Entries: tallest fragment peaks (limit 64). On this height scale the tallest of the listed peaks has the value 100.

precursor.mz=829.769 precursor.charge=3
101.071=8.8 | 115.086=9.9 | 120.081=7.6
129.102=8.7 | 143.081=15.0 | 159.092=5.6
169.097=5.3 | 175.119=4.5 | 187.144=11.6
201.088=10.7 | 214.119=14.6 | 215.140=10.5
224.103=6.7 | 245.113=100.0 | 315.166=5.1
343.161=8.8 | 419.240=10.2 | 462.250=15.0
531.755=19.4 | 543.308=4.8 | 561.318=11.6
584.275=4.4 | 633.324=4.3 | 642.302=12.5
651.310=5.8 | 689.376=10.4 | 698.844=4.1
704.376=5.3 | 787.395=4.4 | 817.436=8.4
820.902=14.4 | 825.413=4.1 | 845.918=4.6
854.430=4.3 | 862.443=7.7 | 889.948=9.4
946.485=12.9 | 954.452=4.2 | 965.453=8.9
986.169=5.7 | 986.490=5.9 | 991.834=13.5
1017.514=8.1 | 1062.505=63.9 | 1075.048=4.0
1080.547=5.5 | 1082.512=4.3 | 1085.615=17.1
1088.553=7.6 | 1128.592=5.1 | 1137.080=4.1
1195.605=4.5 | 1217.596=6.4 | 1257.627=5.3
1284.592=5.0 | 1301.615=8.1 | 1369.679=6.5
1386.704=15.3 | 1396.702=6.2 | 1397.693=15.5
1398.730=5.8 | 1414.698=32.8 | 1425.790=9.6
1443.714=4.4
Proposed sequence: TLLQMLRQTPGSVPCGTAVDFPR, probability 90%
Monoisotopic mass: 2486.2774 Da
Intensity explained: 29%
Backbone bonds with an ion: 9 of 22
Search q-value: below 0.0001
Taxon: Akkermansia muciniphila
Observed mass: 2486.285 Da
Labelled peaks: y10 at 1062.505, y10(2+) at 531.755, b9 at 1085.615, a2 at 187.144, b2 at 215.140, y3 at 419.240, b13 at 1425.790, y9 at 965.453, Imm-Q at 101.071, y8 at 862.443, Imm-F at 120.081, y20(2+) at 1080.547, y6 at 704.376, b9(2+) at 543.308, y1 at 175.119, y21(2+) at 1137.080
Probably co-isolated: AAAEPDNKELQEQLAQFSKEAAEQQVALCR [z=4] - b2 at 143.081, b3 at 214.119, b4 at 343.161, y4 at 462.250, y5 at 561.318, y6 at 689.376, y7 at 817.436, y9 at 1017.514, y10 at 1088.553, y11 at 1217.596

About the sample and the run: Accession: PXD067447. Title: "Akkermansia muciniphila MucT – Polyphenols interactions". The analysed material came from Akkermansia muciniphila ATCC BAA-835. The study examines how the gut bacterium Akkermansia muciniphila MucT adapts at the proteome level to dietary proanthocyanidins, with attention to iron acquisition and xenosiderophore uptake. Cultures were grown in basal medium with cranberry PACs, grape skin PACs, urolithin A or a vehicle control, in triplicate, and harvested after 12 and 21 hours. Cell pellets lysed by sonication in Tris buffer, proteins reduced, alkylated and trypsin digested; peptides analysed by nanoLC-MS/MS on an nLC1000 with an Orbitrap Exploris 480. The sample: strain: MucT (ATCC BAA-835); material: cells; medium: basal medium; treatment: vehicle control; time: 12 h. Proteins were digested with trypsin. How were the spectra acquired? On Orbitrap Exploris 480, using HCD.